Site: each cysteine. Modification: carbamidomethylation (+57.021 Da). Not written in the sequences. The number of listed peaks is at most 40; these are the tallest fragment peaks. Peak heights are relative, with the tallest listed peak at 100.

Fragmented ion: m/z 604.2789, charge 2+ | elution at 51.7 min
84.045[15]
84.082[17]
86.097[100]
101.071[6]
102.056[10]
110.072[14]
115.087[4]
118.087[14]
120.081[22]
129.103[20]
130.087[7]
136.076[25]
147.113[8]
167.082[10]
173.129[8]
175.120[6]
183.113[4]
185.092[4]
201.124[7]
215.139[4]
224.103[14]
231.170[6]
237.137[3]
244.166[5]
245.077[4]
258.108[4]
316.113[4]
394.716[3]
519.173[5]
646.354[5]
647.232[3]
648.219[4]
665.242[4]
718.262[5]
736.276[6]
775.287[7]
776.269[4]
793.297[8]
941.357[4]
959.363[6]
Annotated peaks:
118.087 y_1 +V
231.170 y_2 +I
258.108 b_2 +QE
665.242 b_5 +YDE
736.276 b_6 +A
793.297 b_7 +G
519.173 b_4-NH3
647.232 b_5-H2O
648.219 b_5-NH3
718.262 b_6-H2O
775.287 b_7-H2O
776.269 b_7-NH3
101.071 a_1
167.082 int. PS-H2O
173.129 int. SI-CO
183.113 int. SI-H2O
185.092 int. PS
201.124 int. SI
245.077 int. DE
316.113 int. DEA
84.045 imm E-H2O
86.097 imm L/I
102.056 imm E
136.076 imm Y
Peptide: QEYDEAGPSIV
Assignment confidence: 0.99
Monoisotopic mass: 1206.5404 Da | Precursor error: +2.3 ppm | Share of listed intensity explained: 65% | Bond coverage: 6 of 10 | Peptide ends: one end was not made by the enzyme

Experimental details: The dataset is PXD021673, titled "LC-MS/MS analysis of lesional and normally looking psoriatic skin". The sample was taken from Homo sapiens. Sample details: material: healthy skin; clinical group: healthy volunteer. The digesting enzyme was trypsin. Instrument: Q Exactive; fragmentation: HCD.